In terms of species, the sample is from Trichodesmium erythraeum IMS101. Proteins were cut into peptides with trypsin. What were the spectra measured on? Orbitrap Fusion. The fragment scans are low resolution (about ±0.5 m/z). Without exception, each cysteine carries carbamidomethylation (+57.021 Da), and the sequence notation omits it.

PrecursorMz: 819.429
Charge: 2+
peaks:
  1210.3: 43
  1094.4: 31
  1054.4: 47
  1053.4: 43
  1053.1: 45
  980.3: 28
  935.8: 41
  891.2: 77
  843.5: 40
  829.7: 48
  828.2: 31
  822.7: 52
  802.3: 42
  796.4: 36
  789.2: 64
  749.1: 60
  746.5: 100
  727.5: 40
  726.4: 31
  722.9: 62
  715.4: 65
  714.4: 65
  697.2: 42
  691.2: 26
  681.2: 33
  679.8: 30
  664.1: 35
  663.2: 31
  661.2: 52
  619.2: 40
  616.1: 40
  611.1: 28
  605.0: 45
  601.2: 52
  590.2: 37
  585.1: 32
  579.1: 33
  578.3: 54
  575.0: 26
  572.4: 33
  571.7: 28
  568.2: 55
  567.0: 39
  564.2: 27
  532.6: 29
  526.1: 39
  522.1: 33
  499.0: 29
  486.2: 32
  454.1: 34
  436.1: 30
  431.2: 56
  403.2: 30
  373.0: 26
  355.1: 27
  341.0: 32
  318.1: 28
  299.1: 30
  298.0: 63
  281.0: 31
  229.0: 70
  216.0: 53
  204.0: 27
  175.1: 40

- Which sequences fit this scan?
  NTAVAQPQNLDLPEK - firm

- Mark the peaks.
  b2 at 216.0, y3-H2O at 355.1, y3 at 373.0, y4 at 486.2, b6-NH3 at 568.2, b6 at 585.1, y5 at 601.2, y6 at 714.4, y7 at 828.2, y9 at 1053.4

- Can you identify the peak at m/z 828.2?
  m/z 828.2 corresponds to y7, i.e. the last 7 residues (NLDLPEK), charge 1+.